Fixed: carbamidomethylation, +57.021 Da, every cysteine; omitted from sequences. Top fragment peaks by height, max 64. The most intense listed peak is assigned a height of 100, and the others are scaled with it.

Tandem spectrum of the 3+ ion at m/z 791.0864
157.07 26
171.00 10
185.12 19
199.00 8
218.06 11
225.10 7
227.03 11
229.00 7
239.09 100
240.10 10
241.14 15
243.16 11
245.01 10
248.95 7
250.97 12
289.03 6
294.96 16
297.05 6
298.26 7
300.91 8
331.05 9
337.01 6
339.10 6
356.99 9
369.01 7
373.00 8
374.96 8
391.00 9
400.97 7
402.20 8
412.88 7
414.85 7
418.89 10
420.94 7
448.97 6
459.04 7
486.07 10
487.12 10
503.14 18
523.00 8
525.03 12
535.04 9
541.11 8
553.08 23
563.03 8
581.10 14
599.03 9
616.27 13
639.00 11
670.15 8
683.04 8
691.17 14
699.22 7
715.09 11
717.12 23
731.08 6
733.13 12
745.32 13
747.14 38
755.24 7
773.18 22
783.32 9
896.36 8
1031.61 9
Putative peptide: ALLEDKILAEDEDGNEITALAK
ID confidence: 0.99
Runners-up: n/a
Mods: none; Error: +8.8 ppm; Matched intensity: 20%; Backbone bonds with an ion: 11 of 21; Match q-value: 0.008; From protein: Putative major head protein (ORF122, F1D1E5); Termini: one end was not made by the enzyme; Order not fixed by the main ion series: A1-L2, L3-K6, A9-D11, E12-N15, A21-K22
Annotated peaks:
157.07: a2
185.12: b2
218.06: y2
331.05: y3
402.20: y4
503.14: y5
581.10: y11++
616.27: y6
670.15: b6
745.32: y7
783.32: b7
896.36: b8

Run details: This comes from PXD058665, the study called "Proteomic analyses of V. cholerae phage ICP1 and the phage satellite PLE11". The study covers Vibrio cholerae O1 biovar El Tor str. N16961 and Vibrio phage ICP1_2006_E. Cleavage enzyme: trypsin. These are HCD spectra acquired on Orbitrap Fusion Lumos. Fragment tolerance: 0.5 m/z.